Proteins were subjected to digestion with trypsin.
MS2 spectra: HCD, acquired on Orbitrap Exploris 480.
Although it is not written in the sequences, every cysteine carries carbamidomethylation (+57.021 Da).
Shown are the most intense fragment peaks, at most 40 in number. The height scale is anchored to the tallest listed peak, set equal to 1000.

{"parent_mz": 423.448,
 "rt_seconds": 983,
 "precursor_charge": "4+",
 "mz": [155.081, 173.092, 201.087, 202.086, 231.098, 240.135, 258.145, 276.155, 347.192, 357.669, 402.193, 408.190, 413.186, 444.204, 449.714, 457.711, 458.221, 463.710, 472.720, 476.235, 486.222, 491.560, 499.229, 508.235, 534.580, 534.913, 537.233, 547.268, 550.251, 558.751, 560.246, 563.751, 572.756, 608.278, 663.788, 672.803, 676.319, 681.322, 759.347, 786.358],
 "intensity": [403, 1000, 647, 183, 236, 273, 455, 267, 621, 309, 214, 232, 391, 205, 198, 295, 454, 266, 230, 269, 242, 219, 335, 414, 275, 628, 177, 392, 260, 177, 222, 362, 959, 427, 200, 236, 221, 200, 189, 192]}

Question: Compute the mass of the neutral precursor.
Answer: From (m/z − 1.00728) × 4 we get 1689.763 Da.

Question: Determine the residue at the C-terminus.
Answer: Lysine, written K.

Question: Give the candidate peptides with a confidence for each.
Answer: AEEYRHQTEAEAEK
Probability correct: 99%

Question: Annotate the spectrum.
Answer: 276.155 (y2), 347.192 (y3), 476.235 (y4), 547.268 (y5), 676.319 (y6), 681.322 (y11^2), 201.087 (b2), 786.358 (b6), 457.711 (b7^2), 508.235 (b8^2), 572.756 (b9^2), 608.278 (b10^2), 672.803 (b11^2), 258.145 (y2-H2O), 458.221 (y4-H2O), 759.347 (y7-H2O), 444.204 (y8-H2O^2), 499.229 (b8-H2O^2), 563.751 (b9-H2O^2), 663.788 (b11-H2O^2), 173.092 (a2), 231.098 (int TE)